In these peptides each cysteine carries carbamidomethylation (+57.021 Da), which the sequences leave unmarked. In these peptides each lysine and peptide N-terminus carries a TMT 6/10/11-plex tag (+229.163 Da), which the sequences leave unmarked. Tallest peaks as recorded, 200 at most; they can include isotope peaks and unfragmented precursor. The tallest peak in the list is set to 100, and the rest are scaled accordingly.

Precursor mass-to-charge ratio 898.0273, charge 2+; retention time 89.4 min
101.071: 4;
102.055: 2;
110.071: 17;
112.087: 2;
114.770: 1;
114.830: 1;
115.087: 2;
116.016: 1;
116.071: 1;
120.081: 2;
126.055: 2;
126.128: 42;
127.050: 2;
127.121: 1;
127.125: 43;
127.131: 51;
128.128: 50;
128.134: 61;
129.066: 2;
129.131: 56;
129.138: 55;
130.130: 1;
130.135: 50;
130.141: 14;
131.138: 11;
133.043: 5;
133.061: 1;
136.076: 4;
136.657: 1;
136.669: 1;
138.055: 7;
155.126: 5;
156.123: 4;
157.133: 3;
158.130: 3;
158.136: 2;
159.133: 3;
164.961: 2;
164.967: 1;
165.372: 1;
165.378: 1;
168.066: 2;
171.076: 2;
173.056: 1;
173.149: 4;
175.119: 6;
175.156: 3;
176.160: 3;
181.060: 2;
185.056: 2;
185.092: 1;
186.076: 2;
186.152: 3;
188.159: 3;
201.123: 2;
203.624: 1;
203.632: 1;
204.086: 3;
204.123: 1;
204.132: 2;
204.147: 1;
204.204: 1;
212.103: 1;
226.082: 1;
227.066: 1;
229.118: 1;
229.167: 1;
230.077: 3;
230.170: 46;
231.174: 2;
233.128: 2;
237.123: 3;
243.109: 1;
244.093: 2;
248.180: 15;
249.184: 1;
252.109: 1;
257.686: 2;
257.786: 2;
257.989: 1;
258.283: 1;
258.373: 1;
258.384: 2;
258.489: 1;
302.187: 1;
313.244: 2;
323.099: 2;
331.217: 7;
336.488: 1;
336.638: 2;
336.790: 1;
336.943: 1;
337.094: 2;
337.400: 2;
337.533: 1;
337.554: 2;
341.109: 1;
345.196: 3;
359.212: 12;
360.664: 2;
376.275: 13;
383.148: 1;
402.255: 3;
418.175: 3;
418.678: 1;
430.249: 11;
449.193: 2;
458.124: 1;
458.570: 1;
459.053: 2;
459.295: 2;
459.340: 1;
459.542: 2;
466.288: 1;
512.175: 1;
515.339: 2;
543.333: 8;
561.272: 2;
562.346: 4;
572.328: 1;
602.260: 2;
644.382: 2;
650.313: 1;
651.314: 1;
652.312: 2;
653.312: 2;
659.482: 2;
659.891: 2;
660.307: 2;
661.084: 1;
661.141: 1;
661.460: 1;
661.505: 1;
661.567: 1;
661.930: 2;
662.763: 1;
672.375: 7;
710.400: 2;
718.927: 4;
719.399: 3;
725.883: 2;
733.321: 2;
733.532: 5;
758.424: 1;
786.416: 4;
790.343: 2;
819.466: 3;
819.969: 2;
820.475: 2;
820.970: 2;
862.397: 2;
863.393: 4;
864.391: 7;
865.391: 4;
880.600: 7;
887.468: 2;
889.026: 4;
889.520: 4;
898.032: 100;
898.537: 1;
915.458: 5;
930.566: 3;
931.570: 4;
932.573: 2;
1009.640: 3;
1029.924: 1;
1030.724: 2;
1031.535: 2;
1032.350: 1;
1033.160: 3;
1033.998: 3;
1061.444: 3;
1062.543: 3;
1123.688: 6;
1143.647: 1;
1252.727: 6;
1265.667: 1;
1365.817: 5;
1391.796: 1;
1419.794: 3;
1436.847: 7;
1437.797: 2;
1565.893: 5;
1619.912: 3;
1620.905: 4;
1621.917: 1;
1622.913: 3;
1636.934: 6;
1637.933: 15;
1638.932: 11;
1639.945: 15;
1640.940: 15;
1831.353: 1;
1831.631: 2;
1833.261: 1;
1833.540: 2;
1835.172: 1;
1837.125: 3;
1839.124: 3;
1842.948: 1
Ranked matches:
#1 EALENEFKK, 99%
Monoisotopic mass: 1794.0496 Da; Error: -5.3 ppm; Explained intensity: 64%; Protein's organism: Mus musculus; Observed mass: 1794.040 Da; Order not fixed by the main ion series: none
Marked peaks: immonium E (102.06), immonium F (120.08), tag reporter (126.13), tag reporter (127.12), tag reporter (127.13), tag reporter (127.13), tag reporter (128.13), tag reporter (128.13), tag reporter (129.13), tag reporter (129.14), tag reporter (130.13), tag reporter (130.14), tag reporter (130.14), tag reporter (131.14), whole tag (230.17), whole tag isotope (231.17), a1 (331.22), b1 (359.21), y1 (376.28), a2 (402.26), b2 (430.25), a3 (515.34), b3 (543.33), y5++ (562.35), a4 (644.38), b4 (672.38), b8++ (710.40), y8++ (718.93), y2 (733.53), a5 (758.42), b5 (786.42), y3 (880.60), a6 (887.47), precursor-H2O++ (889.03), precursor-H2O++ isotope (889.52), precursor++ (898.03), precursor++ isotope (898.54), b6 (915.46), y4 (1009.64), y5 (1123.69), y6 (1252.73), y7 (1365.82), a8 (1391.80), b8 (1419.79), y8 (1436.85)

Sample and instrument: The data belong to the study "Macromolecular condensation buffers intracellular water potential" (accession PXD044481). Sample from Mus musculus. Experimental condition: material: primary lung fibroblasts; tmt channels: control, hypoosmotic, hyperosmotic, low temperature, high temperature (duplicates) mixed in one run. The protease used was trypsin. Precursors were fragmented using HCD; instrument: Q Exactive.